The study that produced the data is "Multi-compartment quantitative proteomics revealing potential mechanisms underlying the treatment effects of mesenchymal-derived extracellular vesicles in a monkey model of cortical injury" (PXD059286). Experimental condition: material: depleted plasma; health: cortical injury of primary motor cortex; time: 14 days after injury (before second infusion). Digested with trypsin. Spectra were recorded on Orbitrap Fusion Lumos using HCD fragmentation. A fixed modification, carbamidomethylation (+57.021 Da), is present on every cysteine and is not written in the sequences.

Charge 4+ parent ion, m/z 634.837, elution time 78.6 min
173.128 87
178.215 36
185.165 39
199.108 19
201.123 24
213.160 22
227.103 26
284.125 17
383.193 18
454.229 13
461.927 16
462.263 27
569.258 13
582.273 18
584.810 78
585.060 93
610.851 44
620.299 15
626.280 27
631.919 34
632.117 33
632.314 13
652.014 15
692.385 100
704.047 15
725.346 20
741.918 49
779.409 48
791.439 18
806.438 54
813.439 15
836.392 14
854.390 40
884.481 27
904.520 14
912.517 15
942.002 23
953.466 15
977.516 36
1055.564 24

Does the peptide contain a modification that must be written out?
Affirmative: deamidation on N8.

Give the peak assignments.
692.385 is y(12) 2+; 585.060 is y(22) 4+ 13C; 173.128 is a(2); 584.810 is y(22) 4+; 806.438 is y(14) 2+; 741.918 is y(13) 2+; 779.409 is y(22) 3+; 610.851 is y(11) 2+; 977.516 is y(18) 2+; 884.481 is y(16) 2+; 462.263 is y(4); 227.103 is int PE; 1055.564 is y(20) 2+; 201.123 is b(2); 942.002 is y(17) 2+; 199.108 is int PE-CO; 383.193 is int PEGV; 791.439 is y(7); 284.125 is int PEG; 461.927 is y(12) 3+; 652.014 is y(18) 3+; 704.047 is y(20) 3+; 904.520 is y(8); 454.229 is int PEGVA; 569.258 is int PEGVAN[Deamidated]

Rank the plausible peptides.
1) SLPEGVAN[Deamidated]GVEVYSTKINSKVTSR [firm]